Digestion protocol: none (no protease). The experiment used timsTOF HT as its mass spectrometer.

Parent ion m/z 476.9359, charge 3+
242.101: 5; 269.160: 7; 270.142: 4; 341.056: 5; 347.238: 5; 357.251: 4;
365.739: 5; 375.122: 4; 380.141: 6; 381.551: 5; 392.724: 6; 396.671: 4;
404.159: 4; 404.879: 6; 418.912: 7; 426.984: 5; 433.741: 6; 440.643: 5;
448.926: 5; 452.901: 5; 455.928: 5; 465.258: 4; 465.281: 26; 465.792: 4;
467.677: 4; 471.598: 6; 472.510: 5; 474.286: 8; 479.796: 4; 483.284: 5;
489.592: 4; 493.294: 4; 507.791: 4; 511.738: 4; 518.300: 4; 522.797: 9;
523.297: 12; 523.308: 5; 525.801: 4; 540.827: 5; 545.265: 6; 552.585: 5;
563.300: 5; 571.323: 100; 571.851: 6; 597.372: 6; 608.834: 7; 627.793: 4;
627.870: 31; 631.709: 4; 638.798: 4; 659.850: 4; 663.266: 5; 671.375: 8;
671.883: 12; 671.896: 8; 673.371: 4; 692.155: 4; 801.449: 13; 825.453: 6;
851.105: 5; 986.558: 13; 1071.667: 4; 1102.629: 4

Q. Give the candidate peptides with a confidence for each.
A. SSLPDKKKEFLH
Conf.: firm, 99%

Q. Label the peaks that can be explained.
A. 269.16 y2, 270.14 b3-H2O, 392.72 y6-NH3^2+, 418.91 y10^3+, 465.28 y7^2+, 518.30 int KEFL, 522.80 y8^2+, 523.30 y8^2+ iso1, 545.27 y4, 571.32 y9^2+, 597.37 int PDKKK, 627.87 y10^2+, 671.38 y11^2+, 673.37 y5, 801.45 y6